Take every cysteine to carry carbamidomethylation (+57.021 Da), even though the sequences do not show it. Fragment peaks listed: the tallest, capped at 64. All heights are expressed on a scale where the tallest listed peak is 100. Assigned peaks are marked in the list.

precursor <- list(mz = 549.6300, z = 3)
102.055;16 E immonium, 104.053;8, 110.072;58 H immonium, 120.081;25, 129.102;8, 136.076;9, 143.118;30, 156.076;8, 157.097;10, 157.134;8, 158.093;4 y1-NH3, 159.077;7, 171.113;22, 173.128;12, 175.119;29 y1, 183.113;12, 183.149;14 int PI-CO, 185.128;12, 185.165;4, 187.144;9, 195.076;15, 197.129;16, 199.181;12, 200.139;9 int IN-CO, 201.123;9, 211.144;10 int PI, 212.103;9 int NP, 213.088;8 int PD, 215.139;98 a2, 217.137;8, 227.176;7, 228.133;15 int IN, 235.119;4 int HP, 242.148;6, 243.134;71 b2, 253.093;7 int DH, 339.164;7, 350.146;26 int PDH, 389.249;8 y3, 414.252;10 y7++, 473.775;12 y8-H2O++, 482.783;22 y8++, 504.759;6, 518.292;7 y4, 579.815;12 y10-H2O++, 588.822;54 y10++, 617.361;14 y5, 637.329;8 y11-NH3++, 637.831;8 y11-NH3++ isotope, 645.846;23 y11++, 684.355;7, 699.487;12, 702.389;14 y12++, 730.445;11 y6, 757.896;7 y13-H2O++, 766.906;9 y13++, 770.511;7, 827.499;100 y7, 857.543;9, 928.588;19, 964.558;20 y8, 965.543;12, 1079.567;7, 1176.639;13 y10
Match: LEINPDHPIVETLR picked at isotope +1, probability 80%; LEIN(deam)PDHPIVETLR, probability 10%
A deamidated peptide is hard to tell from a heavier isotope of the unmodified one.
Source protein: Heat shock protein HSP 90-beta (HSP90AB1, P08238); Organism: Homo sapiens; Neutral mass: 1645.868 Da (M+1 peak)

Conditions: Taxon: Homo sapiens. Sample conditions: material: formalin-fixed paraffin-embedded tumor tissue; clinical group: diffuse large B-cell lymphoma; mixed: patient tumor and super-SILAC cell line standard; extract: tryptic peptides, strong anion exchange fractionation. Fragmentation: HCD.